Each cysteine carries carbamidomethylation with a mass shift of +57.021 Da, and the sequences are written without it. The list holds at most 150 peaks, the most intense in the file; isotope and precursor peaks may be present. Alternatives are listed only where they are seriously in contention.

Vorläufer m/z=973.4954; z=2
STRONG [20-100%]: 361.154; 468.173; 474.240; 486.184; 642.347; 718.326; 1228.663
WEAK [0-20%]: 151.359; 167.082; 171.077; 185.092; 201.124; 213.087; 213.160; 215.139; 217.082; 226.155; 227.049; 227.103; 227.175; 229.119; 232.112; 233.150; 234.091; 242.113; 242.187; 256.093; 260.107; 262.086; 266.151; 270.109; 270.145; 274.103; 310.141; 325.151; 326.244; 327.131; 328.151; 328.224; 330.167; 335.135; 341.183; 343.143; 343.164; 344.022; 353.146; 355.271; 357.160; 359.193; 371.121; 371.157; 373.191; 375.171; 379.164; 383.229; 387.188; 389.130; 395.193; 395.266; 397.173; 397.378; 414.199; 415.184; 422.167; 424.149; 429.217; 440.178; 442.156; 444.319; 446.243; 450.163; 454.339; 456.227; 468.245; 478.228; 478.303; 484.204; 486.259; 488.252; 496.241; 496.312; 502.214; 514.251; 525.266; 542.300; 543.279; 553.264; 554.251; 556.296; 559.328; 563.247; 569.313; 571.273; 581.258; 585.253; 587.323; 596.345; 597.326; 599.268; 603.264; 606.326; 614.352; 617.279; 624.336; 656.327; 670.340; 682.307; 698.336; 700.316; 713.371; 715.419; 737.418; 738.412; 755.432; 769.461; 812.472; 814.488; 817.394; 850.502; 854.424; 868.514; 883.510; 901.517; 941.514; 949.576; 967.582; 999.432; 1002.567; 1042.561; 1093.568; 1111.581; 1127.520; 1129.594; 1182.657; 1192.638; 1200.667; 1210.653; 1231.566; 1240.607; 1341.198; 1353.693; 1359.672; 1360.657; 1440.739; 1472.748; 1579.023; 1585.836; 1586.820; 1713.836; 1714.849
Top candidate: TCVLLKPETSVPN(+0.98)GTDIT
Certainty: 98%
Modifications: deamidation on N13
Formula: C83H140N20O31S
Calculated monoisotopic mass: 1944.9714 Da
Precursor mass error: +2.5 ppm
Share of listed intensity explained: 67%
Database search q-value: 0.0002
Assigned peaks: 233.150 y2+; 718.326 y7+; 817.394 y8+; 1231.566 y12+; 1359.672 y13+; 1472.748 y14+; 1585.836 y15+; 262.086 b2+; 361.154 b3+; 474.240 b4+; 587.323 b5+; 715.419 b6+; 812.472 b7+; 941.514 b8+; 1042.561 b9+; 1129.594 b10+; 1228.663 b11+; 1440.739 b13+; 1713.836 b16+; 215.139 y2-H2O+; 330.167 y3-H2O+; 603.264 y6-H2O+; 700.316 y7-H2O+; 343.143 b3-H2O+; 456.227 b4-H2O+; 569.313 b5-H2O+; 1111.581 b10-H2O+; 556.296 b10-H2O++; 1210.653 b11-H2O+; 606.326 b11-NH3++; 234.091 a2+; 446.243 a4+; 559.328 a5+; 1200.667 a11+; 185.092 int PN(+0.98)-CO; 201.124 int DI-CO; 213.087 int PN(+0.98); 213.160 int VL; 217.082 int TD; 226.155 int KP; 227.103 int PE; 227.175 int LL; 229.119 int DI; 232.112 int CV-CO; 242.187 int LK; 256.093 int N(+0.98)GT-H2O; 260.107 int CV; 270.109 int PN(+0.98)G; 274.103 int N(+0.98)GT; 310.141 int PET-H2O; 326.244 int VLL; 328.151 int PET; 355.271 int LLK; 371.157 int PN(+0.98)GT; 373.191 int CVL; 387.188 int GTDI; 389.130 int N(+0.98)GTD; 415.184 int PETS; 454.339 int VLLK; 486.184 int PN(+0.98)GTD; 514.251 int PETSV; 599.268 int PN(+0.98)GTDI; 1714.849 b16+ iso1

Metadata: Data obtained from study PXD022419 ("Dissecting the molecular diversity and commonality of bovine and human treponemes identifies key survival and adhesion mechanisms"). Sample conditions: organism: Treponema phagedenis; material: cell pellet. Enzyme used for proteolysis: trypsin. Spectrometer: Q Exactive.